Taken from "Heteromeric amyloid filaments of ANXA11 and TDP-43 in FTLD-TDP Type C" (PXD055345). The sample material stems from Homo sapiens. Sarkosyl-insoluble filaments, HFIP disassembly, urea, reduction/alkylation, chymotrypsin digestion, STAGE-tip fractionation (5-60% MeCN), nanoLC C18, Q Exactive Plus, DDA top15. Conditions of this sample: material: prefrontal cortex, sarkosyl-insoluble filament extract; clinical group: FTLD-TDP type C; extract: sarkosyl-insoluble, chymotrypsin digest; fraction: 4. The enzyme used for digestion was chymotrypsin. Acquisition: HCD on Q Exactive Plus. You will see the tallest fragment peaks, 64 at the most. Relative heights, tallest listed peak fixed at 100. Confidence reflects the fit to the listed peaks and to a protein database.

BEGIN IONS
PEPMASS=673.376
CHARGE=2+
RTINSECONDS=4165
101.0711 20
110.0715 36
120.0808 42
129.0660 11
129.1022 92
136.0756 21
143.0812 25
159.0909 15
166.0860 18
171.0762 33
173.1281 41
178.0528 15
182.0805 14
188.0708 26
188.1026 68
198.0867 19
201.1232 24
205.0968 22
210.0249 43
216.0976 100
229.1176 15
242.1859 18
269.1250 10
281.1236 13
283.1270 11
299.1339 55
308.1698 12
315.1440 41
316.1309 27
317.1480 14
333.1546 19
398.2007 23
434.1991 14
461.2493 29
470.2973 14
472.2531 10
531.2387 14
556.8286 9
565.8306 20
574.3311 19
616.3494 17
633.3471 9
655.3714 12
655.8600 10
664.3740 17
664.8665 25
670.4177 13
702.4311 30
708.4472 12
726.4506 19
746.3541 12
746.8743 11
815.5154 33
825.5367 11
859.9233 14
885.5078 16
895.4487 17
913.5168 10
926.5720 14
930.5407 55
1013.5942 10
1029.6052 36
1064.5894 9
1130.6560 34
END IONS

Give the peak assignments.
y(1) 205.0968
y(2) 333.1546
y(3) 461.2493
y(4) 574.3311
y(5) 702.4311
y(6) 815.5154
y(7) 930.5407
y(8) 1029.6052
y(9) 1130.6560
y(9)(2+) 565.8306
y(10)(2+) 616.3494
b(2) 216.0976
b(3) 317.1480
b(5) 531.2387
b(8) 885.5078
b(9) 1013.5942
y(2)-18 315.1440
y(2)-17 316.1309
y(7)-17 913.5168
y(9)-18(2+) 556.8286
b(2)-18 198.0867
b(3)-18 299.1339
b(4)-18 398.2007
a(2) 188.1026
parent-18(2+) 664.3740
parent-17(2+) 664.8665
int(TV-28) 173.1281
int(TV) 201.1232
int(DI) 229.1176
int(IK) 242.1859
int(DIKL) 470.2973
immonium Q 101.0711
immonium W 159.0909

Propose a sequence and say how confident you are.
NTTVDIKLKQW
Posterior probability: 99%

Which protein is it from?
Dynamin-like GTPase OPA1, mitochondrial (OPA1, O60313), residues 650 to 660.

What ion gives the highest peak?
m/z 216.0976, ion b(2), the first 2 residues (NT), charge 1+.